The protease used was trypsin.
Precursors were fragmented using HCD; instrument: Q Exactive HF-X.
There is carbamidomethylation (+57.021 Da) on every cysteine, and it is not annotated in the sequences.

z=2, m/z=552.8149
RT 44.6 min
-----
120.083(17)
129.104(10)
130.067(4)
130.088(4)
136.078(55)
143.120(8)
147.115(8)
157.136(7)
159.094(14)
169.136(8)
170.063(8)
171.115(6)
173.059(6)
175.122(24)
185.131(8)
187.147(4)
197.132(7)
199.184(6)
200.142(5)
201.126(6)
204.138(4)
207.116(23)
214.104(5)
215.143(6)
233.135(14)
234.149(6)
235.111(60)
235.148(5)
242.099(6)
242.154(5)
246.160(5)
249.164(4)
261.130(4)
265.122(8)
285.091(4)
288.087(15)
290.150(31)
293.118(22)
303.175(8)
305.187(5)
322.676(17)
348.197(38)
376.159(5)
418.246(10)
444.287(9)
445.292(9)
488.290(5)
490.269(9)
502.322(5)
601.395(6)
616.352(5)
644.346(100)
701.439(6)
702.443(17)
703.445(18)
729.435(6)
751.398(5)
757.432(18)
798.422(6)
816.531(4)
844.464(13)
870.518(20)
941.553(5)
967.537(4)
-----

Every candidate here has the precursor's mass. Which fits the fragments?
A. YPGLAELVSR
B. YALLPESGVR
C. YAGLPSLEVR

Final answer: B, YALLPESGVR. Matched b and y ions by option: 2 for A, 9 for B and 4 for C.

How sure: 99%
Ion assignments:
* 136.078 = imm(Y)
* 157.136 = internal-AL-CO
* 175.122 = y1
* 185.131 = internal-AL
* 207.116 = a2
* 235.111 = b2
* 322.676 = y6^2
* 348.197 = b3
* 418.246 = y4
* 644.346 = y6
* 757.432 = y7
* 870.518 = y8
* 941.553 = y9